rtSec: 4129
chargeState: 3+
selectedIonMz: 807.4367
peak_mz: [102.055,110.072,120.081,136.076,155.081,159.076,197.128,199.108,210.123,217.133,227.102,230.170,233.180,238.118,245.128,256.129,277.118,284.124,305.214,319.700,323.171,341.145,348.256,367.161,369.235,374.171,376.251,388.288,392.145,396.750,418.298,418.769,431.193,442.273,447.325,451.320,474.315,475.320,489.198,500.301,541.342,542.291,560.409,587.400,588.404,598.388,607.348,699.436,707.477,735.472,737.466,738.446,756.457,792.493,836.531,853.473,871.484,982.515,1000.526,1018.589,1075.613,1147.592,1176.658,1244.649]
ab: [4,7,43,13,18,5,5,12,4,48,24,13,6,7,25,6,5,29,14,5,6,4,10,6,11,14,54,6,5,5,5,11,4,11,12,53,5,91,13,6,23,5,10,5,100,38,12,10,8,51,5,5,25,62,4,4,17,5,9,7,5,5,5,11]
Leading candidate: (tmtpro)-AVIFGPEGTPFEDGTFK(tmtpro) [99%]
Modifications: a TMTpro tag on the N-terminus and a TMTpro tag on K17 | Elemental formula: C101[13C]14H172N20[15N]4O32 | Precursor error: -1.6 ppm | Share of listed intensity explained: 83% | Measured neutral mass: 2419.288 Da | Specificity: one end was not made by the enzyme | Residues whose order the peaks leave open: P6-E7
Assignments: y1 +K(tmtpro) (451.320) | y2 +F (598.388) | y3 +T (699.436) | y4 +G (756.457) | y5 +D (871.484) | y6 +E (1000.526) | y7 +F (1147.592) | y8 +P (1244.649) | b1 +(tmtpro)-A (376.251) | b2 +V (475.320) | b3 +I (588.404) | b4 +F (735.472) | b5 +G (792.493) | b7 +PE (1018.589) | b8 +G (1075.613) | b9 +T (1176.658) | y4-H2O (738.446) | y5-H2O (853.473) | y6-H2O (982.515) | a1 (348.256) | a2 (447.325) | a3 (560.409) | a4 (707.477) | internal GP (155.081) | internal GT (159.076) | internal TP (199.108) | internal PF-CO (217.133) | internal PE (227.102) | internal GTP-H2O (238.118) | internal PF (245.128) | internal GTP (256.129) | internal FE (277.118) | internal GPE (284.124) | internal GPEG (341.145) | internal PFE (374.171) | internal FED (392.145) | internal FGPE (431.193) | internal PFED (489.198) | imm(E) (102.055) | imm(F) (120.081) | intact tag (305.214)

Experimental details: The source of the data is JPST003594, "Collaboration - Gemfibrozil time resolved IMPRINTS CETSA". This one is from Homo sapiens. Sample details: strain: PC3; fraction: 12. Cleavage enzyme: trypsin. MS instrument: Q Exactive | fragmentation: HCD.